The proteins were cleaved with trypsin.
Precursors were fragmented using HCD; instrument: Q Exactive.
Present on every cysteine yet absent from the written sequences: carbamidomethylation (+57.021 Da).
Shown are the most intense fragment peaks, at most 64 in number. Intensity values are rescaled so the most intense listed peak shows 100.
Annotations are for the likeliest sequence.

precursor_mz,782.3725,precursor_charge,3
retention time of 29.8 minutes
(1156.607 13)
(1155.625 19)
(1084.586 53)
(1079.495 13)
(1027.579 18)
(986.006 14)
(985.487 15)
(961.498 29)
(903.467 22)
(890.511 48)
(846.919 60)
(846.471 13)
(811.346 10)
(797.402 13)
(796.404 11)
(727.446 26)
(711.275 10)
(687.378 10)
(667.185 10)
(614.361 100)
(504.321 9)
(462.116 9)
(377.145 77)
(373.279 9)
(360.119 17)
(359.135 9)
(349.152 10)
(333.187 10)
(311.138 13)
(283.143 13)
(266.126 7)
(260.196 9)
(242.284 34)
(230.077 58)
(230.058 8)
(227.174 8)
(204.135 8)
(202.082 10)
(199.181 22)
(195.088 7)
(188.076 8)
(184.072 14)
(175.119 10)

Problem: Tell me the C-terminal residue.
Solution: Arginine, R.

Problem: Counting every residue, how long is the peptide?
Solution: Number of residues: 21.

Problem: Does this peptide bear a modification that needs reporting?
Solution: The answer is no.

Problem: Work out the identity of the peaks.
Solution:
175.119: y1 +R
333.187: y3 +AS
614.361: y6 +PAL
727.446: y7 +I
890.511: y8 +Y
1027.579: y9 +H
1084.586: y10 +G
1155.625: y11 +A
796.404: y15^2
846.919: y16^2 +T
903.467: y17^2 +I
230.077: b2 +ND
377.145: b3 +F
359.135: b3-18
360.119: b3-17
202.082: a2
349.152: a3
195.088: int. GH
266.126: int. AGH
283.143: int. FY-28
311.138: int. FY

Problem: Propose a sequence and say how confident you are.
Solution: NDFYITGESYAGHYIPALASR (highly likely, 90%)

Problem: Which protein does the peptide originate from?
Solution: Serine carboxypeptidase-like 48 (SCPL48, Q56WF8, Arabidopsis thaliana), residues 223 to 243; it is shared, with other genes numbering 3.

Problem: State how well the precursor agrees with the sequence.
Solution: The calculated m/z comes out at 782.3781, for an error of -7.1 ppm.

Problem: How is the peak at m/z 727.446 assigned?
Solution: That's y7 at m/z 727.446, in other words the last 7 residues (IPALASR), charge 1+.